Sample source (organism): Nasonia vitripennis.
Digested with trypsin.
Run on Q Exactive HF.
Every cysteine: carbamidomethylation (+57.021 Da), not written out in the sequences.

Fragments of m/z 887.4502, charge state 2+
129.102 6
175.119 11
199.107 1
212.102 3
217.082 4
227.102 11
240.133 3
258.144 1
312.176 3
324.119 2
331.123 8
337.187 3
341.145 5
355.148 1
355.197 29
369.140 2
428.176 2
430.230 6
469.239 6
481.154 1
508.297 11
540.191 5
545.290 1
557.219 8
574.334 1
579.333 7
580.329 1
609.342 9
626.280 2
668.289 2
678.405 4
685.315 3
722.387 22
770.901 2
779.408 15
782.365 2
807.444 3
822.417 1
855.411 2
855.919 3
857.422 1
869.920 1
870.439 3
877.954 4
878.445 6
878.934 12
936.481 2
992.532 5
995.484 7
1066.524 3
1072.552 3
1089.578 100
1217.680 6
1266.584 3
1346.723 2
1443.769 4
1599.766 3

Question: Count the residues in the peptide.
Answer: It has 16 residues.

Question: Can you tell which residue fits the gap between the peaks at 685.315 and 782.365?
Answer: The step is 97.050; proline (P) has residue mass 97.053 and matches it.

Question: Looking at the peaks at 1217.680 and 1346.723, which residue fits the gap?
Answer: The residue matching the gap of 129.043 is glutamate (E), residue mass 129.043.

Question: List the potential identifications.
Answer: SENPEKPGQEVAPVHR (very high)

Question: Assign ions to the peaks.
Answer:
175.119,y1
199.107,int(PE-CO)
212.102,int(NP)
217.082,b2
227.102,int(PE)
240.133,int(EK-H2O)
258.144,int(EK)
312.176,y2
331.123,b3
337.187,int(PEK-H2O)
341.145,int(ENP)
355.197,int(PEK)
428.176,b4
469.239,int(NPEK)
508.297,y4
540.191,b5-NH3
545.290,y10(2+)
557.219,b5
579.333,y5
609.342,y11(2+)
668.289,b6-NH3
678.405,y6
685.315,b6
722.387,y13(2+)
770.901,y14-NH3(2+)
779.408,y14(2+)
782.365,b7
807.444,y7
878.445,p-H2O(2+)
878.934,p-NH3(2+)
992.532,y9
1072.552,y10-NH3
1089.578,y10
1217.680,y11
1266.584,b12
1346.723,y12
1443.769,y13
1599.766,b15

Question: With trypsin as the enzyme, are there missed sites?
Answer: No.

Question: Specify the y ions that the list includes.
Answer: y1, y2, y4, y5, y6, y7, y9, y10, y11, y12, y13 and y14.

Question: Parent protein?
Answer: Small ribosomal subunit protein uS10 (100115087, A0A7M7G722), residues 6 to 21.